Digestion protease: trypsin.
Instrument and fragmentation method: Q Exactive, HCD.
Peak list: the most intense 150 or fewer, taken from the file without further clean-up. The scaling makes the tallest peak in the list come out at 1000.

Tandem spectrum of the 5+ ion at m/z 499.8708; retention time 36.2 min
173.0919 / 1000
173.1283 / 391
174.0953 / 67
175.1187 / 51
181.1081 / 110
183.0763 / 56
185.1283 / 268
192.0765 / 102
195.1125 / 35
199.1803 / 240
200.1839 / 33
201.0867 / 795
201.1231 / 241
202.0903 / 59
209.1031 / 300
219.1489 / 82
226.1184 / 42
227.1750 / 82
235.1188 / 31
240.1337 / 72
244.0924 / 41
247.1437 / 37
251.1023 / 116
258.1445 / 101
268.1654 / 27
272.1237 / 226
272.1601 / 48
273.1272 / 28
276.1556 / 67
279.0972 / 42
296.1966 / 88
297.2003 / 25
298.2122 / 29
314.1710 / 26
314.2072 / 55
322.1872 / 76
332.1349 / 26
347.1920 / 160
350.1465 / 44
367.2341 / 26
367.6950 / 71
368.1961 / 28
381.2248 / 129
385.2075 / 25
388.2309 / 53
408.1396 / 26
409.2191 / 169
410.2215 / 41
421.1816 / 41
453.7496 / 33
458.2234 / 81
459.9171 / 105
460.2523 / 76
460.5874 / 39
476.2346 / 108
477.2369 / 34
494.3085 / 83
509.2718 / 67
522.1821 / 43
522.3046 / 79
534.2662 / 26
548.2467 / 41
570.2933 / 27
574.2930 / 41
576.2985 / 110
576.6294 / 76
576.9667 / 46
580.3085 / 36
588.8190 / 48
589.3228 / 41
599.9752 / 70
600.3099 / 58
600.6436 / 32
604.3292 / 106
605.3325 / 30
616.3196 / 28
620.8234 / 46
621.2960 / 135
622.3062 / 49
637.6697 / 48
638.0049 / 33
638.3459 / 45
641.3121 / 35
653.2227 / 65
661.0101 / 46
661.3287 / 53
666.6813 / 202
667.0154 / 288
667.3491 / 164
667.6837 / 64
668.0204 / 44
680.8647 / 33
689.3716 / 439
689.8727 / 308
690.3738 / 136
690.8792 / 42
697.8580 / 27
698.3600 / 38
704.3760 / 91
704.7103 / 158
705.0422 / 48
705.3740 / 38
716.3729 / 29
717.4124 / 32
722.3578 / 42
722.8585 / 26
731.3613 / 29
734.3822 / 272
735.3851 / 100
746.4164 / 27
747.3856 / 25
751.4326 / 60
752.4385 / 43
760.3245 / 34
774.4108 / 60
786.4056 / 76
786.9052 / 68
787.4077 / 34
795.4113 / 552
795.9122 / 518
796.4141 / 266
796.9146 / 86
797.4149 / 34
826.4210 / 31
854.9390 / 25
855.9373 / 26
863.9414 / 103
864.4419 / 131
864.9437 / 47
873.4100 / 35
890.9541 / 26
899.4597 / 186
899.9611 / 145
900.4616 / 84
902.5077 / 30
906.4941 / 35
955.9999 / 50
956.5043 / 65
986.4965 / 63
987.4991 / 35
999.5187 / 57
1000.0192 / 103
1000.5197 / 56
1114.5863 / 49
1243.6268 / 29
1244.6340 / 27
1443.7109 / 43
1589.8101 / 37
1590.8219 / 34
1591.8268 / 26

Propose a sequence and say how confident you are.
AEALISIAHPDFRDELIKEAEK (99%)

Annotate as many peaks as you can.
173.09	a2
173.13	internal-IS-CO
174.10	a2 isotope
181.11	internal-AH-CO
183.08	b2-H2O
185.13	internal-AL
199.18	internal-LI-CO
200.18	internal-LI-CO isotope
201.09	b2
201.12	internal-IS
202.09	b2 isotope
209.10	internal-AH
227.18	internal-LI
235.12	internal-HP
258.14	y2-H2O
272.12	b3
272.16	internal-SIA
273.13	b3 isotope
276.16	y2
296.20	internal-LIS-H2O
297.20	internal-LIS-H2O isotope
298.21	internal-ALI
314.17	internal-EAL
314.21	internal-LIS
322.19	internal-IAH
347.19	y3
350.15	internal-HPD
385.21	b4
409.22	internal-SIAH
410.22	internal-SIAH isotope
421.18	internal-AHPD
458.22	y4-H2O
459.92	y11+++
460.25	y11+++ isotope
460.59	y11+++ 2nd isotope
476.23	y4
477.24	y4 isotope
548.25	internal-FRDE
576.30	y14+++
576.63	y14+++ isotope
576.97	y14+++ 2nd isotope
599.98	y15+++
600.31	y15+++ isotope
600.64	y15+++ 2nd isotope
604.33	y5
605.33	y5 isotope
637.67	y16+++
638.00	y16+++ isotope
666.68	y17+++
667.02	y17+++ isotope
667.35	y17+++ 2nd isotope
667.68	y17+++ 3rd isotope
680.86	y11-NH3++
689.37	y11++
689.87	y11++ isotope
690.37	y11++ 2nd isotope
690.88	y11++ 3rd isotope
704.38	y18+++
704.71	y18+++ isotope
705.04	y18+++ 2nd isotope
705.37	y18+++ 3rd isotope
717.41	y6
751.43	b8-H2O
752.44	b8-H2O isotope
760.32	internal-PDFRDE
786.41	y13-H2O++
786.91	y13-H2O++ isotope
787.41	y13-H2O++ 2nd isotope
795.41	y13++
795.91	y13++ isotope
796.41	y13++ 2nd isotope
796.91	y13++ 3rd isotope
854.94	y14-H2O++
863.94	y14++
864.44	y14++ isotope
864.94	y14++ 2nd isotope
890.95	y15-NH3++
899.46	y15++
899.96	y15++ isotope
900.46	y15++ 2nd isotope
956.00	y16++
956.50	y16++ isotope
999.52	y17++
1000.02	y17++ isotope
1000.52	y17++ 2nd isotope
1589.81	y13
1590.82	y13 isotope
1591.83	y13 2nd isotope